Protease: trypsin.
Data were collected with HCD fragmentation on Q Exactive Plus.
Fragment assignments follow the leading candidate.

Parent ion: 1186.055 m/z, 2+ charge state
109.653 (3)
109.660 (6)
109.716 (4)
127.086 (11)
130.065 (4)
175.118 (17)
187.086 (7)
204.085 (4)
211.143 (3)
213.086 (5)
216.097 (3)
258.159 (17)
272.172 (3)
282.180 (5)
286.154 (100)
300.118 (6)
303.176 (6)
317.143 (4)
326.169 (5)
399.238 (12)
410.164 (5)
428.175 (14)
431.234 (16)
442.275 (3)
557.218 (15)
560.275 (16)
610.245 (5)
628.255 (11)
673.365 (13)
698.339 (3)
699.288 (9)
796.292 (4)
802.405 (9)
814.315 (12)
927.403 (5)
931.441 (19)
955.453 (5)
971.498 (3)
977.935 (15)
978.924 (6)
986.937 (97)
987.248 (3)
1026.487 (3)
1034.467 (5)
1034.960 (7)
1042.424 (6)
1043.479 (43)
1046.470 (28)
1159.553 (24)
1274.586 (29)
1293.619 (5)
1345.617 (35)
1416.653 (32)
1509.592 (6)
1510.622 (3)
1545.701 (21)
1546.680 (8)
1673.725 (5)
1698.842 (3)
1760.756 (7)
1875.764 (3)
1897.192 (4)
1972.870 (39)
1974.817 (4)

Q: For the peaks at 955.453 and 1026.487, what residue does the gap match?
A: Gap 71.034: alanine (A), residue mass 71.037.

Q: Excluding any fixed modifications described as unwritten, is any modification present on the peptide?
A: None to report.

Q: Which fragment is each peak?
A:
175.118,y1 +R
303.176,y2 +Q
431.234,y3 +Q
560.275,y4 +E
673.365,y5 +L
802.405,y6 +E
931.441,y7 +E
1046.470,y8 +D
1159.553,y9 +L
1274.586,y10 +D
1345.617,y11 +A
1416.653,y12 +A
1545.701,y13 +E
1972.870,y17
986.937,y17²⁺
1043.479,y18²⁺ +L
286.154,b2 +VW
399.238,b3 +L
955.453,b8
1026.487,b9 +A
977.935,y17-H2O²⁺
1034.467,y18-H2O²⁺
1034.960,y18-NH3²⁺
258.159,a2
211.143,int(LP)
213.086,int(PD)
216.097,int(SQ)
300.118,int(PDS)
326.169,int(LPD)
428.175,int(PDSQ)
557.218,int(PDSQE)
628.255,int(PDSQEA)

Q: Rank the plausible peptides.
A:
1. VWLPDSQEAADLDEELEQQR	0.99

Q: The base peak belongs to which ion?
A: m/z 286.154 is due to b2, that is, the first 2 residues (VW), charge 1+.